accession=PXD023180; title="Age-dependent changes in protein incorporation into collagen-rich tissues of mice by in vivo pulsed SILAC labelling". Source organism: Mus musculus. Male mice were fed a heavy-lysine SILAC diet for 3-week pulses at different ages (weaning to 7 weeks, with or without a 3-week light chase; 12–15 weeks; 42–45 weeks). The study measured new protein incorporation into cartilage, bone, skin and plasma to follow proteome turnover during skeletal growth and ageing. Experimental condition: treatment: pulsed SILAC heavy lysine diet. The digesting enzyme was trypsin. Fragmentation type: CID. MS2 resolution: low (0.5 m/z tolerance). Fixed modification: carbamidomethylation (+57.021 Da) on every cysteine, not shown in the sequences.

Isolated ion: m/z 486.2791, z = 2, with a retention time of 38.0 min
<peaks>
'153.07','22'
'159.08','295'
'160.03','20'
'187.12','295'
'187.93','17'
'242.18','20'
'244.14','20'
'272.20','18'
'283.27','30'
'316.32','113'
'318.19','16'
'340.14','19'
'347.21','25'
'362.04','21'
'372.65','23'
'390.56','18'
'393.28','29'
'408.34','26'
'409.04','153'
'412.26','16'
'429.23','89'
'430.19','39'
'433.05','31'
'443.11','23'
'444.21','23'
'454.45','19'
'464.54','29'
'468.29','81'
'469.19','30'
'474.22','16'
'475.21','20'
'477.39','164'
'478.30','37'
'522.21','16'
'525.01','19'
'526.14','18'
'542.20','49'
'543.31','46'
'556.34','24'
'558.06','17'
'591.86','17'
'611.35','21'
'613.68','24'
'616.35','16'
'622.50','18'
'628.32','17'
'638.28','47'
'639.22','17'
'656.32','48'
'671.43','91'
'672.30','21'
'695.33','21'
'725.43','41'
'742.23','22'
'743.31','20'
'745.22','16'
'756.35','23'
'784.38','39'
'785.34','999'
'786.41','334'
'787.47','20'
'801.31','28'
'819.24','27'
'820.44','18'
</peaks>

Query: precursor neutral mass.
From (m/z − 1.00728) × 2 we get 970.544 Da.

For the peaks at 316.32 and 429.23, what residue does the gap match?
With a residue mass of 113.08, leucine or isoleucine (L/I) matches the gap of 112.91.

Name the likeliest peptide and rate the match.
SVNELIYK[+6.0201]
Reliability: 99%

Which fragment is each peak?
y_6 (785.34) | y_6 M+1 (786.41) | b_2 (187.12) | a_2 (159.08) | p-H2O++ (477.39) | y_2 (316.32) | y_5 (671.43) | y_3 (429.23) | y_4 (542.20) | b_6 (656.32) | b_6-H2O (638.28) | y_6++ (393.28) | b_7-H2O (801.31) | y_1 (153.07) | y_5 M+1 (672.30)

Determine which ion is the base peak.
Assignment for m/z 785.34: y_6, i.e. the last 6 residues (NELIYK), charge 1+.